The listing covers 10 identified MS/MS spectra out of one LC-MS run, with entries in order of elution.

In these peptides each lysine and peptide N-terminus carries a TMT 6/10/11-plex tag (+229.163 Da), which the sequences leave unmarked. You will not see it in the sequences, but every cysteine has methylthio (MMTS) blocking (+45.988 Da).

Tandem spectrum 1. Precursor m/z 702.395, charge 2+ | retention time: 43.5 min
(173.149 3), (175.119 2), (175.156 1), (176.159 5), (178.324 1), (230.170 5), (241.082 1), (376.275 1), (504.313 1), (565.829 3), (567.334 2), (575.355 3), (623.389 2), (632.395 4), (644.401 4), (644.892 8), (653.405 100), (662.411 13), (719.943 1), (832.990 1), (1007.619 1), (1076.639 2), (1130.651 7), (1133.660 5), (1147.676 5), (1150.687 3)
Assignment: S[Phospho]FSLAGKR
P(correct): 0.85
Lower-ranked matches: n/a
Theoretical neutral mass: 1402.7739 Da
Backbone bonds with an ion: 2 of 7
Taxon: Mus musculus
Marked peaks:
175.119 → y1+
1007.619 → y7+
504.313 → y7++
653.405 → precursor-H3PO4++
230.170 → cleaved tag

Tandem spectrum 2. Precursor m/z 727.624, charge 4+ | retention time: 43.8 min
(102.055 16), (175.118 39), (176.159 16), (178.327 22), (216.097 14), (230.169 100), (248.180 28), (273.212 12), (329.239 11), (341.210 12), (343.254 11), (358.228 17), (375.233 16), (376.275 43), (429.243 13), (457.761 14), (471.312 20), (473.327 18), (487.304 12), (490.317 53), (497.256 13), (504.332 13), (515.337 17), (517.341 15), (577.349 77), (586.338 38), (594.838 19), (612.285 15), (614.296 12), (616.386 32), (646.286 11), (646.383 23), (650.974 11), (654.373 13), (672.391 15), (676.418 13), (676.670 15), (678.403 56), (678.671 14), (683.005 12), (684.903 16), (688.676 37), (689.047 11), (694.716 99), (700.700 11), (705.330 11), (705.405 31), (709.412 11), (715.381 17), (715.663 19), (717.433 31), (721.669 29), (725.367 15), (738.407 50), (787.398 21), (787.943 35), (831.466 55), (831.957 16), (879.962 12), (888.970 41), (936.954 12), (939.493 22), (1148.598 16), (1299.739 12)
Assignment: VSVTTNTTDSVS[Phospho]DEEKVSGGK
P(correct): 0.98
Lower-ranked matches: n/a
Theoretical neutral mass: 2906.4730 Da
Backbone bonds with an ion: 12 of 20
Taxon: Mus musculus
Marked peaks:
376.275 → y1+
490.317 → y3+
577.349 → y4+
676.418 → y5+
517.341 → y6++
646.383 → y8++
787.398 → y10++
329.239 → b1+
515.337 → b3+
616.386 → b4+
717.433 → b5+
1148.598 → b9+
738.407 → y10-H3PO4++
787.943 → y11-H3PO4++
888.970 → y13-H3PO4++
939.493 → y14-H3PO4++
102.055 → immonium E
230.169 → cleaved tag

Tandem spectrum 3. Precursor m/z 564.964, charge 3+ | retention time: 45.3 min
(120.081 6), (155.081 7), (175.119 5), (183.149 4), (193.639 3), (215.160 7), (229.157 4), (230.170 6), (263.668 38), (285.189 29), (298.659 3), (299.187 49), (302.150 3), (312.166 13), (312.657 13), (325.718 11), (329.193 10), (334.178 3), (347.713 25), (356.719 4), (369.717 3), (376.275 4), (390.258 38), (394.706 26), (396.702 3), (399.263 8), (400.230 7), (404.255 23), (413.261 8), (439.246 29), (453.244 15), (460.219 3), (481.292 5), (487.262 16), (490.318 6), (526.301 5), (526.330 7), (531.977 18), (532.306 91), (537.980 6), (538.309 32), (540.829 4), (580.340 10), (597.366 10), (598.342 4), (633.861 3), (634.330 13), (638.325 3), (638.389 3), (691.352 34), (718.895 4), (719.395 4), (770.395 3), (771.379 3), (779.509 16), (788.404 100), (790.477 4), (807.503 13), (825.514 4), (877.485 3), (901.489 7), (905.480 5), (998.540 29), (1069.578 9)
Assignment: RAS[Phospho]APLPGFSAPGR
P(correct): 0.99
Lower-ranked matches: n/a
Theoretical neutral mass: 1691.8711 Da
Backbone bonds with an ion: 12 of 13
Taxon: Mus musculus
Marked peaks:
175.119 → y1+
329.193 → y3+
400.230 → y4+
487.262 → y5+
634.330 → y6+
691.352 → y7+
788.404 → y8+
394.706 → y8++
901.489 → y9+
998.540 → y10+
1069.578 → y11+
193.639 → b1++
229.157 → b2++
312.657 → b3++
396.702 → b5++
905.480 → b6+
453.244 → b6++
312.166 → y3-NH3+
770.395 → y8-H2O+
771.379 → y8-NH3+
526.330 → b3-H3PO4+
263.668 → b3-H3PO4++
597.366 → b4-H3PO4+
299.187 → b4-H3PO4++
347.713 → b5-H3PO4++
807.503 → b6-H3PO4+
404.255 → b6-H3PO4++
481.292 → b8-H3PO4++
598.342 → b10-H3PO4++
638.325 → b10-H2O++
633.861 → b11-H3PO4++
877.485 → a6+
532.306 → precursor-H3PO4+++
155.081 → internal PG
302.150 → internal PGF
460.219 → internal PGFSA
120.081 → immonium F
230.170 → cleaved tag

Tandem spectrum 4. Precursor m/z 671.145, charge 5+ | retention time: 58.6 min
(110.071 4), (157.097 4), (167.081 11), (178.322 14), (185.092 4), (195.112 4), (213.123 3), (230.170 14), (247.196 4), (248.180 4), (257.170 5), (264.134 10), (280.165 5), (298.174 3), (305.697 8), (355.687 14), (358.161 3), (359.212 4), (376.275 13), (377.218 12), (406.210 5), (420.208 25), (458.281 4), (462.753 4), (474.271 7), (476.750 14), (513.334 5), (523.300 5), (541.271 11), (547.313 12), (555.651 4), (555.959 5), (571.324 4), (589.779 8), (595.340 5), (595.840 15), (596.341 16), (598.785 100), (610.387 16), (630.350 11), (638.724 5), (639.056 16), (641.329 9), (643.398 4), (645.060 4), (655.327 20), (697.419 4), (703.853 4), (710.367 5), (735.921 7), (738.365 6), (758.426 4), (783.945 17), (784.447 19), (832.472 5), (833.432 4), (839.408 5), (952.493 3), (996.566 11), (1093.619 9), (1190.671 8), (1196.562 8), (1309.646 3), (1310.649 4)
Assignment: EVHDELEDLPSPPPPLS[Phospho]PPPTTSPHK
P(correct): 0.98
Lower-ranked matches: n/a
Theoretical neutral mass: 3350.6841 Da
Backbone bonds with an ion: 17 of 25
Taxon: Mus musculus
Marked peaks:
376.275 → y1+
513.334 → y2+
257.170 → y2++
610.387 → y3+
305.697 → y3++
697.419 → y4+
996.566 → y7+
1093.619 → y8+
547.313 → y8++
1190.671 → y9+
595.840 → y9++
359.212 → b1+
458.281 → b2+
595.340 → b3+
298.174 → b3++
710.367 → b4+
355.687 → b4++
839.408 → b5+
420.208 → b5++
952.493 → b6+
476.750 → b6++
541.271 → b7++
1196.562 → b8+
598.785 → b8++
1309.646 → b9+
655.327 → b9++
703.853 → b10++
630.350 → y10-H3PO4++
783.945 → y13-H3PO4++
832.472 → y14-H3PO4++
589.779 → b8-H2O++
738.365 → b11-H2O++
157.097 → internal PS-CO
167.081 → internal PS-H2O
185.092 → internal PS
195.112 → internal PP
358.161 → internal DEL
110.071 → immonium H
230.170 → cleaved tag
596.341 → y9++ isotope
784.447 → y13-H3PO4++ isotope
1310.649 → b9+ isotope

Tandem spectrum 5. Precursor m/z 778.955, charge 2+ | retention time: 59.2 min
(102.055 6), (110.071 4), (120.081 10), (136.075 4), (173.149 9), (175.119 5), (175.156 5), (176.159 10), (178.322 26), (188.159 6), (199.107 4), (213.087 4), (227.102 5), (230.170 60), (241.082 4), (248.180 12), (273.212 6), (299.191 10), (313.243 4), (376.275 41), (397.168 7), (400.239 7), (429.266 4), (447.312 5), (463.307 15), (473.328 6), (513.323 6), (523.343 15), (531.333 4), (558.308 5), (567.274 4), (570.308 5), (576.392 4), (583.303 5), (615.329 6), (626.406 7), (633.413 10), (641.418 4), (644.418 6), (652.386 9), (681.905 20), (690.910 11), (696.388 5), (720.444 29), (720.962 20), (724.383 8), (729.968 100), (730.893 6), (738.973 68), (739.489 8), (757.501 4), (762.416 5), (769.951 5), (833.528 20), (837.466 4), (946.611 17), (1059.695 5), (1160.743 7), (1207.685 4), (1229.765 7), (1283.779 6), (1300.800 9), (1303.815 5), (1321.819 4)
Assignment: S[Phospho]TIIISGISK
P(correct): 0.99
Lower-ranked matches: n/a
Theoretical neutral mass: 1555.8992 Da
Backbone bonds with an ion: 9 of 9
Taxon: Mus musculus
Marked peaks:
376.275 → y1+
463.307 → y2+
576.392 → y3+
633.413 → y4+
720.444 → y5+
833.528 → y6+
946.611 → y7+
1059.695 → y8+
1160.743 → y9+
397.168 → b1+
724.383 → b4+
837.466 → b5+
400.239 → b2-H3PO4+
513.323 → b3-H3PO4+
626.406 → b4-H3PO4+
739.489 → b5-H3PO4+
583.303 → a3+
696.388 → a4+
729.968 → precursor-H3PO4++
769.951 → precursor-H2O++
230.170 → cleaved tag

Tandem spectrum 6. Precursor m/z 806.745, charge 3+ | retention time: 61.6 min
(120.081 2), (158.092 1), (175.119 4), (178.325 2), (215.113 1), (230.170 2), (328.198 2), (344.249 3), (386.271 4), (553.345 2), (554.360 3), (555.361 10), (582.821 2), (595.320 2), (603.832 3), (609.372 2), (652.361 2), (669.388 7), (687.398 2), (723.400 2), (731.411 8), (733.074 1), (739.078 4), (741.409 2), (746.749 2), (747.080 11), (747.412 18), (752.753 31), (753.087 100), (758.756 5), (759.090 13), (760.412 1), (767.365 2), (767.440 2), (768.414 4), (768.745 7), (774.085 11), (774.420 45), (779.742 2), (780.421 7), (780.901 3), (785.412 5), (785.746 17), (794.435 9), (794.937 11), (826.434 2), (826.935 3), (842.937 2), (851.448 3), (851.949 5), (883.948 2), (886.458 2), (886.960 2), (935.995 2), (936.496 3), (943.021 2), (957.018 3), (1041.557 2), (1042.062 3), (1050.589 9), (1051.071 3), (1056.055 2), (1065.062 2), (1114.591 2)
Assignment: RVS[Phospho]DSFFRPSVM[Oxidation]EPILGR
P(correct): 0.90
Lower-ranked matches: n/a
Theoretical neutral mass: 2417.2130 Da
Backbone bonds with an ion: 6 of 17
Taxon: Mus musculus
Marked peaks:
175.119 → y1+
555.361 → y5+
1114.591 → y10+
826.434 → y14++
883.948 → y15++
386.271 → b1+
767.365 → b4+
158.092 → y1-NH3+
215.113 → y2-NH3+
328.198 → y3-NH3+
767.440 → y7-CH4SO+
1050.589 → y10-CH4SO+
794.435 → y14-CH4SO++
851.949 → y15-CH4SO++
554.360 → b3-H3PO4+
669.388 → b4-H3PO4+
603.832 → b8-H3PO4++
652.361 → b9-H3PO4++
774.085 → precursor-H3PO4+++
785.412 → precursor-CH4SO+++
120.081 → immonium F
230.170 → cleaved tag
794.937 → y14-CH4SO++ isotope
826.935 → y14++ isotope

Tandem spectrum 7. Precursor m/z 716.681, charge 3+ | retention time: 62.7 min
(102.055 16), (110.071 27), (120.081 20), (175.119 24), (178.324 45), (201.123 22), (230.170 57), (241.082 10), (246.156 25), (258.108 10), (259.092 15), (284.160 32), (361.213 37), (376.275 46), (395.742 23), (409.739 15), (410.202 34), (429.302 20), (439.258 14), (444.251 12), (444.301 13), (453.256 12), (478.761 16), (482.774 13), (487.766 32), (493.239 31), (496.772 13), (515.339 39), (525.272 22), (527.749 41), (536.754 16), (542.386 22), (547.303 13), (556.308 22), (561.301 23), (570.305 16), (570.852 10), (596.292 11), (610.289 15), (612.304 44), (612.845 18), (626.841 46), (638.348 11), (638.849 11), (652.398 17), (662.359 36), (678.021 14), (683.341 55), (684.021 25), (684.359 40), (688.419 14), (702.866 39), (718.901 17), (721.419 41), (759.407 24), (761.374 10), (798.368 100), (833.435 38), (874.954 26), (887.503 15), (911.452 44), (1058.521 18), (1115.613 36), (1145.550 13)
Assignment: TIAHS[Phospho]PSSFIDASCK
P(correct): 0.99
Lower-ranked matches: n/a
Theoretical neutral mass: 2147.0198 Da
Backbone bonds with an ion: 12 of 14
Taxon: Mus musculus
Marked peaks:
376.275 → y1+
525.272 → y2+
612.304 → y3+
683.341 → y4+
798.368 → y5+
911.452 → y6+
1058.521 → y7+
1145.550 → y8+
444.301 → b2+
515.339 → b3+
652.398 → b4+
410.202 → b5++
721.419 → b5-H3PO4+
361.213 → b5-H3PO4++
409.739 → b6-H3PO4++
453.256 → b7-H3PO4++
493.239 → b7-H2O++
496.772 → b8-H3PO4++
536.754 → b8-H2O++
570.305 → b9-H3PO4++
610.289 → b9-H2O++
684.359 → b11-H3PO4++
684.021 → precursor-H3PO4+++
110.071 → immonium H
120.081 → immonium F
230.170 → cleaved tag

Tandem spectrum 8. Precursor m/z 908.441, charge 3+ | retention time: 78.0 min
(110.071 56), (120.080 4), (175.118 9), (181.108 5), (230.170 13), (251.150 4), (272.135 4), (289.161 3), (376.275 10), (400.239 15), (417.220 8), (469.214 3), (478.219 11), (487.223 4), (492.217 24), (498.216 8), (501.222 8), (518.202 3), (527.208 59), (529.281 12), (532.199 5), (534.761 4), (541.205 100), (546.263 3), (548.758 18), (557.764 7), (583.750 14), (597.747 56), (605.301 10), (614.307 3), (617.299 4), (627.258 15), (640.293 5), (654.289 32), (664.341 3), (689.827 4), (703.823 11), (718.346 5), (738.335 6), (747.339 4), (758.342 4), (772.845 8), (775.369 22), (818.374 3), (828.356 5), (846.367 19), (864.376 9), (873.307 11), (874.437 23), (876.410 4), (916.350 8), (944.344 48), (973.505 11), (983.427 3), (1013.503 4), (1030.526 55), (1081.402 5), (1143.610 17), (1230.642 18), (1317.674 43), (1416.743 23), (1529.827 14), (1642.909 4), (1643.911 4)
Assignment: S[Phospho]TEPCAHLLVSSIGVVGTAEQNR
P(correct): 0.85
Lower-ranked matches: ST[Phospho]EPCAHLLVSSIGVVGTAEQNR (confidence 0.15)
Positional isomers that this scan does not fully resolve.
Theoretical neutral mass: 2722.3022 Da
Backbone bonds with an ion: 20 of 22
Marked peaks, taking the likeliest candidate:
175.118 → y1+
289.161 → y2+
417.220 → y3+
546.263 → y4+
617.299 → y5+
718.346 → y6+
775.369 → y7+
874.437 → y8+
973.505 → y9+
1030.526 → y10+
1143.610 → y11+
1230.642 → y12+
1317.674 → y13+
1416.743 → y14+
1529.827 → y15+
1642.909 → y16+
498.216 → b2+
627.258 → b3+
873.307 → b5+
944.344 → b6+
1081.402 → b7+
541.205 → b7++
597.747 → b8++
654.289 → b9++
703.823 → b10++
747.339 → b11++
272.135 → y2-NH3+
758.342 → y7-NH3+
1013.503 → y10-NH3+
400.239 → b2-H3PO4+
529.281 → b3-H3PO4+
846.367 → b6-H3PO4+
983.427 → b7-H3PO4+
492.217 → b7-H3PO4++
532.199 → b7-H2O++
548.758 → b8-H3PO4++
605.301 → b9-H3PO4++
738.335 → b11-H2O++
916.350 → a6+
251.150 → internal HL
110.071 → immonium H
230.170 → cleaved tag
1643.911 → y16+ isotope

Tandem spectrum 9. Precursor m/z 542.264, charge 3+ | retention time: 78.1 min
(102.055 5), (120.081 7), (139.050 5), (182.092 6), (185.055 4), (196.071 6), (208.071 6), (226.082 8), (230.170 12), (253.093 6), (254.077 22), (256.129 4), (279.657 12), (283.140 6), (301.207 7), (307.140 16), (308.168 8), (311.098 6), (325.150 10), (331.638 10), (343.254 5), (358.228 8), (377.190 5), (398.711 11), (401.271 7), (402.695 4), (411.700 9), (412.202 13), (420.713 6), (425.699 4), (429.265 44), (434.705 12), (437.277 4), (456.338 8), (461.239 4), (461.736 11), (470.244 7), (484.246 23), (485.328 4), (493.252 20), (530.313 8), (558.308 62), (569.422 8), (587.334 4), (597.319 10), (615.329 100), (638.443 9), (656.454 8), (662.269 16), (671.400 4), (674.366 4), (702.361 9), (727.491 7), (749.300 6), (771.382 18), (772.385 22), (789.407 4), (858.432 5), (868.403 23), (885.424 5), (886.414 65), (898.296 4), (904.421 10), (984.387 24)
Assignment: LILSACSPY[Phospho]FR
P(correct): 0.90
Lower-ranked matches: n/a
Theoretical neutral mass: 1623.7757 Da
Backbone bonds with an ion: 7 of 10
Taxon: Mus musculus
Marked peaks:
662.269 → y4+
331.638 → y4++
749.300 → y5+
898.296 → y6+
343.254 → b1+
456.338 → b2+
569.422 → b3+
656.454 → b4+
727.491 → b5+
638.443 → b4-H2O+
120.081 → immonium F
230.170 → cleaved tag

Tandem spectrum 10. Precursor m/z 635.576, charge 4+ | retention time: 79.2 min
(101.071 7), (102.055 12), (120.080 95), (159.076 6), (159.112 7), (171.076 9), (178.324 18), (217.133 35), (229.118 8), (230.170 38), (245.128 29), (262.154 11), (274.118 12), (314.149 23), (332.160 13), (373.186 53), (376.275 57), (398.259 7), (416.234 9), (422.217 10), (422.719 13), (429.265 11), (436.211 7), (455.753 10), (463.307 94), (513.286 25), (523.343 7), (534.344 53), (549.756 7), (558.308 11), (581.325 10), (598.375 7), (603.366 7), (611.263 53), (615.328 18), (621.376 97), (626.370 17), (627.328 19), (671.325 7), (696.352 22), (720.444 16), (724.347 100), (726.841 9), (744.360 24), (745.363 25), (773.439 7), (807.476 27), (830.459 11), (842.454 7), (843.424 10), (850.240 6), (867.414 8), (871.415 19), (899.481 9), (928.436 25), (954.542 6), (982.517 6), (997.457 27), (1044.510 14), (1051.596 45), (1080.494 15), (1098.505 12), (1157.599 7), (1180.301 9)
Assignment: S[Phospho]VDIFGSTPFQPFSVSASK
P(correct): 0.99
Lower-ranked matches: n/a
Theoretical neutral mass: 2538.2813 Da
Backbone bonds with an ion: 12 of 18
Taxon: Mus musculus
Marked peaks:
376.275 → y1+
463.307 → y2+
534.344 → y3+
621.376 → y4+
720.444 → y5+
807.476 → y6+
954.542 → y7+
1051.596 → y8+
611.263 → b3+
724.347 → b4+
871.415 → b5+
928.436 → b6+
603.366 → y4-H2O+
581.325 → y9-H2O++
398.259 → b2-H3PO4+
513.286 → b3-H3PO4+
626.370 → b4-H3PO4+
773.439 → b5-H3PO4+
830.459 → b6-H3PO4+
997.457 → b7-H2O+
1098.505 → b8-H2O+
696.352 → a4+
843.424 → a5+
159.076 → internal SA
217.133 → internal PF-CO
229.118 → internal DI
245.128 → internal PF
314.149 → internal PFS-H2O
332.160 → internal PFS
373.186 → internal PFQ
101.071 → immonium Q
120.080 → immonium F
230.170 → cleaved tag

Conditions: The specimen is from Mus musculus. Recorded for this sample: strain: C57BL/6J; material: quadriceps muscle; extract: TiO2 phosphopeptide enrichment (acetyl-lysine flow-through); sex: female; mixed groups: young, aged, aged + Corylin, pooled reference. The protease here was trypsin. Acquired on Orbitrap Fusion Lumos.